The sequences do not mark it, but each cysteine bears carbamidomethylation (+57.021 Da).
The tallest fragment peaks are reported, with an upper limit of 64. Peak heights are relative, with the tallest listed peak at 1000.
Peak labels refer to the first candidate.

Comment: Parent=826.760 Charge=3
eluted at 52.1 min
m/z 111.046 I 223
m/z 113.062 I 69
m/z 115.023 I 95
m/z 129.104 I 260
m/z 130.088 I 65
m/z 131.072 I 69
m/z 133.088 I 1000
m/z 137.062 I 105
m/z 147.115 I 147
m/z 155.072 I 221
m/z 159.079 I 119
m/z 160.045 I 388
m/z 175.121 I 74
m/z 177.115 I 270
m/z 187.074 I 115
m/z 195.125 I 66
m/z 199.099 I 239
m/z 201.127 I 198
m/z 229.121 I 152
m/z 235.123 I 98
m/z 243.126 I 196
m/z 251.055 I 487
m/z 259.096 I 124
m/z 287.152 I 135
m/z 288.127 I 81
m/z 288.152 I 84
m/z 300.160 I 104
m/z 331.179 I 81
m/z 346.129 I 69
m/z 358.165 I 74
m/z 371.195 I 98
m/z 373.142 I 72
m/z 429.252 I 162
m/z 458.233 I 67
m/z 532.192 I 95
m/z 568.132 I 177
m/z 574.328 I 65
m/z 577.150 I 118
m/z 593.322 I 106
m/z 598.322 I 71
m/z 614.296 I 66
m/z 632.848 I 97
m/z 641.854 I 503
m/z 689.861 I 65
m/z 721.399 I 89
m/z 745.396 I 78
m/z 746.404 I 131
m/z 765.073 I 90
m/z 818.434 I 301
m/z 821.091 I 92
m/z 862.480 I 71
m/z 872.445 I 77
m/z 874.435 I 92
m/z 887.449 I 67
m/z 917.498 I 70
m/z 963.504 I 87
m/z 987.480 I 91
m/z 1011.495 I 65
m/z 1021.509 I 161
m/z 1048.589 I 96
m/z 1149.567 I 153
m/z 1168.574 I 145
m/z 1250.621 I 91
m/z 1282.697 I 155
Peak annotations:
  147.115 y1 +K
  574.328 y5
  721.399 y6 +F
  963.504 y8 +NQ
  1250.621 y11 +DTA
  689.861 y12(2+) +K
  746.404 y13(2+) +L
  917.498 y16(2+) +KVN(+0.98)
  187.074 b2 +DA
  288.127 b3 +T
  532.192 b5 +ED
  872.445 b8 +IKV
  987.480 b9 +N(+0.98)
  129.104 y1-H2O
  130.088 y1-NH3
  159.079 a2
  821.091 prec-NH3(3+)
Proposed peptides: {"DATEDIKVN(+0.98)LKDTANQFADQLK": "90%"}
Cleavages seen: 12 of 21

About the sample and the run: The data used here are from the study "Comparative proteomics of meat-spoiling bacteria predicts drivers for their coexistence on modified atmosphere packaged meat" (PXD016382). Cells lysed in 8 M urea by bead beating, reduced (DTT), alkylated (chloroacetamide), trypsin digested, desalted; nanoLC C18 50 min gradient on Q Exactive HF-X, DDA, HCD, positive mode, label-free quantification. Recorded for this sample: material: bacterial cells; medium: meat simulation medium; time: exponential growth phase. Digestion was done with trypsin. The mass spectrometer used was Q Exactive HF-X, with HCD as the fragmentation method.